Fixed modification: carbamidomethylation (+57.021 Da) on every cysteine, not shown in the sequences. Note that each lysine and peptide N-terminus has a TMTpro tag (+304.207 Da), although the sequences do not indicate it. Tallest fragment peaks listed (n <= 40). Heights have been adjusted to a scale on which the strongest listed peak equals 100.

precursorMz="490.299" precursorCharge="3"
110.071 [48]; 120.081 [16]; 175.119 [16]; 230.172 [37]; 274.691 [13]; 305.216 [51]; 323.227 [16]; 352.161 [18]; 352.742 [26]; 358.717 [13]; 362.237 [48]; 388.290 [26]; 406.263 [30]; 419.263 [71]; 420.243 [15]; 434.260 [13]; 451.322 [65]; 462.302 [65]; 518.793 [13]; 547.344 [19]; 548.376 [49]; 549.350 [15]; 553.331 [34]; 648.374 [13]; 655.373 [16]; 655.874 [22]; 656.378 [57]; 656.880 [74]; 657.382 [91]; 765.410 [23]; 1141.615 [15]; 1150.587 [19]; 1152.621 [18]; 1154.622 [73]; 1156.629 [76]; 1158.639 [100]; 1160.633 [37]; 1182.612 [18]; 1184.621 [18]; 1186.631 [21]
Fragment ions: F immonium (120.08); y2++ (274.69); cleaved tag (305.22); y3++ (352.74); b1+ (406.26); y1+ (451.32); y2+ (548.38); b2+ (553.33); b4+ (765.41)
Best match: TFPDRPK
Confidence: 99%
Other candidates: none close
PTMs: only the fixed ones; Theoretical neutral mass: 1467.8695 Da; Share of listed intensity explained: 22%; Organism: Homo sapiens; Measured neutral mass: 1467.875 Da; Order taken from the database: P3-D4

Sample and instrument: Sampled organism(s): Homo sapiens. Sample details: material: cells. Protease used: trypsin. Fragmentation type: HCD.